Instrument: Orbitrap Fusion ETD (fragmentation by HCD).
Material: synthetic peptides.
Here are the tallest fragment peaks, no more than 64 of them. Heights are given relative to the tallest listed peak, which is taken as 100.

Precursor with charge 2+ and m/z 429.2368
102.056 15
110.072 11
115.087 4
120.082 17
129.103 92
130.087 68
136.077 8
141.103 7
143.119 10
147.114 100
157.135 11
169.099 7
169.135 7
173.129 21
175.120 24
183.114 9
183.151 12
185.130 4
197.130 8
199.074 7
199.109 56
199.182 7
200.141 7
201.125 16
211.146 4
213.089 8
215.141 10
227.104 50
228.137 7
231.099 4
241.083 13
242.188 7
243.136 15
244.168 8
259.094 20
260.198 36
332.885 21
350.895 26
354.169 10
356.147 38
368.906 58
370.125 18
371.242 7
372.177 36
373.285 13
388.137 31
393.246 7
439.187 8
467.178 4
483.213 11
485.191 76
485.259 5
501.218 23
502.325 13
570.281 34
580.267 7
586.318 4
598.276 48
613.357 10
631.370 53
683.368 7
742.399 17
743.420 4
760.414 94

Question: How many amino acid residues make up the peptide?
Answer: The peptide has 7 residues.

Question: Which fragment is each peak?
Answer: 102.06 imm(E); 129.10 y1-18; 130.09 y1-17; 147.11 y1; 199.11 a2; 215.14 int(EL-28); 227.10 b2; 231.10 int(EE-28); 241.08 int(EE-18); 242.19 y2-18; 243.14 int(EL); 259.09 int(EE); 260.20 y2; 354.17 int(EEL-18); 356.15 b3; 370.13 int(EEE-18); 372.18 int(EEL); 373.29 y3; 388.14 int(EEE); 467.18 b4-18; 485.19 b4; 485.26 int(EELI); 501.22 int(EEEL); 502.33 y4; 570.28 a5; 580.27 b5-18; 598.28 b5; 613.36 y5-18; 631.37 y5; 742.40 y6-18; 760.41 y6

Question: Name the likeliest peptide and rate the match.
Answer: {"PEEELIK": "99%"}

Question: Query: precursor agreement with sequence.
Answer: Theory gives m/z 429.2344; the error is then +5.6 ppm.